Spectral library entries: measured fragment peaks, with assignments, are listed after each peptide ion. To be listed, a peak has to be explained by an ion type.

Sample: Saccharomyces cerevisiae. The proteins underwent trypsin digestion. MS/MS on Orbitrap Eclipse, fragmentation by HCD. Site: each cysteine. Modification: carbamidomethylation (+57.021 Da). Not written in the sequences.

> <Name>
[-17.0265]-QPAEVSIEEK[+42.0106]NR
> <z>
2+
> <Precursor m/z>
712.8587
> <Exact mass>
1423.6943
mass/charge     Relative [%]    label
126.092         11              imm(K(ac)-17)
173.093         3               int. AE-28
173.129         2               int. SI-28
175.120         7               y1
181.098         3               a2
183.113         2               int. SI-18
201.088         41              int. AE
201.124         3               int. SI
209.093         6               b2
229.119         1               int. EV
252.135         10              a3
272.136         1               y2-17
272.161         2               int. EK[+42.0106]-28
280.130         4               b3
282.146         2               int. EK[+42.0106]-18
289.163         5               y2
298.141         2               int. PAE
300.157         8               int. EK[+42.0106]
381.178         17              a4
391.162         2               b4-18
409.173         37              b4
442.243         1               y3-17
459.269         9               y3
480.247         6               a5
490.230         2               b5-18
508.242         9               b5
577.263         8               b6-18
588.312         15              y4
595.275         3               b6
699.345         3               y5-18
700.332         2               y5-17
717.354         41              y5
813.414         1               y6-17
830.438         24              y6
899.461         4               y7-18
900.450         5               y7-17
917.470         100             y7
998.530         2               y8-18
999.516         2               y8-17
1016.539        29              y8
1127.573        1               y9-18
1128.570        1               y9-18 iso1
1216.620        3               y10
END
Probability correct: 99%

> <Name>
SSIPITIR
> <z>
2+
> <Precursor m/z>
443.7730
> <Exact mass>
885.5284
mass/charge     Relative [%]    label
147.077         3               a2
157.061         3               b2-18
158.093         2               y1-17
173.129         1               int. SI-28
175.072         5               b2
175.120         10              y1
183.150         10              int. IP-28
187.145         4               int. IT-28
201.124         1               int. SI
211.145         4               int. IP
215.140         3               int. IT
270.146         7               b3-18
271.178         2               y2-17
288.204         2               y2
291.194         2               y5-18^2
294.183         1               int. PIT-18
300.199         26              y5^2
312.193         4               int. PIT
372.225         3               y3-17
389.252         18              y3
502.336         13              y4
581.379         2               y5-18
582.364         4               y5-17
599.389         100             y5
712.473         4               y6
END
Probability correct: 99%

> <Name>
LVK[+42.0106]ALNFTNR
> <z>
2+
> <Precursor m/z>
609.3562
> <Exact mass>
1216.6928
mass/charge     Relative [%]    label
120.081         40              imm(F)
126.092         65              imm(K(ac)-17)
143.118         8               imm(K(ac))
175.120         22              y1
185.166         61              a2
213.161         26              b2
341.220         10              b6^2
355.235         6               int. K[+42.0106]AL
383.267         30              b3
390.211         9               y3
454.304         9               b4
503.280         12              y8^2
537.280         16              y4
651.323         38              y5
764.408         61              y6
818.419         4               y7-17
835.444         100             y7
1005.550        85              y8
1104.616        5               y9
END
Probability correct: 99%